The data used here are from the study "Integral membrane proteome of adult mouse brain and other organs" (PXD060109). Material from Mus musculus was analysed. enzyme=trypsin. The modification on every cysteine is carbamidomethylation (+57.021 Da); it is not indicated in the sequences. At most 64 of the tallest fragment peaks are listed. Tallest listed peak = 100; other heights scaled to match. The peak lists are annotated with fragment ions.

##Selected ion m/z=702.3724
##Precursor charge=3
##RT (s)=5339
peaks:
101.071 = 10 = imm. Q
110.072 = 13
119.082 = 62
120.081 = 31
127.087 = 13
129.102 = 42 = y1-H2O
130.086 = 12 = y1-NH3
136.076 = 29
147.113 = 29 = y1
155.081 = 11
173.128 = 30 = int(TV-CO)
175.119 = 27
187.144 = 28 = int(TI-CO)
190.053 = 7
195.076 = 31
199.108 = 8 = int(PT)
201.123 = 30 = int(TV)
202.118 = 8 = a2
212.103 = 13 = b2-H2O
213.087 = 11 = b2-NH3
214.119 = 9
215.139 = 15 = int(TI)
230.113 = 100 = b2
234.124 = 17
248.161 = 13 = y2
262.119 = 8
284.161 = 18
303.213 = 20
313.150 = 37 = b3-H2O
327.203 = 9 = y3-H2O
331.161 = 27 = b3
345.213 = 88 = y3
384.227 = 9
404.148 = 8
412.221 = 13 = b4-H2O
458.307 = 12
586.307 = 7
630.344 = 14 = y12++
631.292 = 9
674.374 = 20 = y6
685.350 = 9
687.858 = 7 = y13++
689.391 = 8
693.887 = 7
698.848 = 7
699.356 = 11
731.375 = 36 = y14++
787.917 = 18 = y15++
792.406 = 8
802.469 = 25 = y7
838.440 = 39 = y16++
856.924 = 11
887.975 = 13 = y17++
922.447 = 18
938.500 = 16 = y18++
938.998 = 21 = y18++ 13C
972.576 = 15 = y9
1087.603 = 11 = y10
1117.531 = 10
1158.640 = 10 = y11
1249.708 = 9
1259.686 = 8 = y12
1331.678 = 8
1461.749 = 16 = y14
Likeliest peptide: TQTVTISDTAN(+0.98)AVKSEIPTK
ID confidence: 99%
Modifications: deamidation on N11
Theoretical neutral mass: 2104.0899 Da
Mass error: +2.6 ppm
From protein: Protein 4.1 (Epb41, P48193)
Measured neutral mass: 2104.095 Da
Residues the ladder does not order: T1-Q2, A12-V13, S15-I17